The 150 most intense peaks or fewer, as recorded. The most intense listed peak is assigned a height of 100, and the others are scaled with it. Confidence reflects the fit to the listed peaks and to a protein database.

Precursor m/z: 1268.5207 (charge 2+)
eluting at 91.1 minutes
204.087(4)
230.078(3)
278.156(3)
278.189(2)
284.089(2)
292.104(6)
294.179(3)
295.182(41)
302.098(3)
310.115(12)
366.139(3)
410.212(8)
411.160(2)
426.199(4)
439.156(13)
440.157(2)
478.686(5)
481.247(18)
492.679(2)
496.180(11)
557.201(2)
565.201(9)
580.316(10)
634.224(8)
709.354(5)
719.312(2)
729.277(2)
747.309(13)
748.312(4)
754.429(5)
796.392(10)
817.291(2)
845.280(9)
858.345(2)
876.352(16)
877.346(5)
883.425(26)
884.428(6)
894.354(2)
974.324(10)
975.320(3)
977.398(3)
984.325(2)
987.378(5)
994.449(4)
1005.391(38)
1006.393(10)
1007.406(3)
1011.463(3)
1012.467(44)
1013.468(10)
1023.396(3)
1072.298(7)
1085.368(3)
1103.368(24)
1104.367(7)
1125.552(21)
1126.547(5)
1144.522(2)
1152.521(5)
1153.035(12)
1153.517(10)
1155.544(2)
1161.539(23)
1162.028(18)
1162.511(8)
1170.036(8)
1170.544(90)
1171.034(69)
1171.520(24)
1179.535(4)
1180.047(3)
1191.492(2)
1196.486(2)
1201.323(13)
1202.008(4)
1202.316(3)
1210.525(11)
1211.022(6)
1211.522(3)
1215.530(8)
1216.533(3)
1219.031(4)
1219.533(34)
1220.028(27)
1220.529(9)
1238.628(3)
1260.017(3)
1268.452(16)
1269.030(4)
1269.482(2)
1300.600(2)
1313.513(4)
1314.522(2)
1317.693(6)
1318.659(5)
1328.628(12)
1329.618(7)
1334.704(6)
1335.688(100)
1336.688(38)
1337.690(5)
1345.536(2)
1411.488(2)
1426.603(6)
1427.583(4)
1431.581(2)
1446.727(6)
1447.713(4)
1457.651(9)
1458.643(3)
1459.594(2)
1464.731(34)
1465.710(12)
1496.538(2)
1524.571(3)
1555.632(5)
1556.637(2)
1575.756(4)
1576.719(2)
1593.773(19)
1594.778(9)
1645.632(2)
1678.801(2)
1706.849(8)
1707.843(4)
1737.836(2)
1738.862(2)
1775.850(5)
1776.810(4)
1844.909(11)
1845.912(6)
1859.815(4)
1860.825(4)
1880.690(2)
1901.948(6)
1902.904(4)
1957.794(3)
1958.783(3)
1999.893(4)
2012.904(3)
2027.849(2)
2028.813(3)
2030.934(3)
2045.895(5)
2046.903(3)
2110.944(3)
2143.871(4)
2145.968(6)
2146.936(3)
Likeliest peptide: GHDEGS(ph)S(ph)LEEPLIESSEVADNR(+6) (99%)
Elemental formula: C90[13C]6H154N28O48P2
Precursor mass error: +4.8 ppm
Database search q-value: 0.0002
Species: Homo sapiens
Order not shown by the fragments: G1-D3, N21-R22
Labelled peaks:
ion	m/z
y(2)	295.182
y(3)	410.212
y(4)	481.247
y(5)	580.316
y(6)	709.354
y(7)	796.392
y(8)	883.425
y(9)	1012.467
y(10)	1125.552
y(11)	1238.628
y(12)	1335.688
y(13)	1464.731
y(14)	1593.773
y(15)	1706.849
b(3)	310.115
b(4)	439.156
b(5)	496.180
b(9)	1072.298
b(12)	1411.488
b(13)	1524.571
y(2)-NH3	278.156
y(9)-H2O	994.449
y(12)-NH3	1318.659
y(13)-H2O	1446.727
y(13)-NH3	1447.713
y(14)-H2O	1575.756
y(18)-H3PO4	1999.893
b(3)-H2O	292.104
b(6)-H3PO4	565.201
b(8)-H3PO4	845.280
b(9)-H3PO4	974.324
b(10)-H3PO4	1103.368
b(12)-H3PO4	1313.513
b(13)-H3PO4	1426.603
b(14)-H3PO4	1555.632
b(20)-H3PO4	2143.871
precursor-H3PO4^2	1219.533
internal-DN	230.078
internal-DEG-H2O	284.089
internal-DEG	302.098
b(4)+i	440.157
y(8)+i	884.428
b(9)-H3PO4+i	975.320
y(9)+i	1013.468
b(10)-H3PO4+i	1104.367
y(10)+i	1126.547
precursor-H3PO4^2+i	1220.028
precursor-H3PO4^2+2i	1220.529
b(12)-H3PO4+i	1314.522
y(12)+i	1336.688
y(12)+2i	1337.690
b(14)-H3PO4+i	1556.637
y(14)+i	1594.778
y(15)+i	1707.843

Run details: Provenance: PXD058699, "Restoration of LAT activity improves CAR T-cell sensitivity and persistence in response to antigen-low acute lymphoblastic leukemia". Sample from Homo sapiens. Conditions of this sample: strain: Jurkat (CD22BBz CAR clone) co-incubated with NALM6; material: cells; time: 15 min co-incubation; extract: phosphopeptides (TiO2 and Fe-NTA enrichment); fraction: high pH fraction 6. For digestion, trypsin was used. Peptides were fragmented with HCD and the spectra were recorded on Q Exactive HF-X.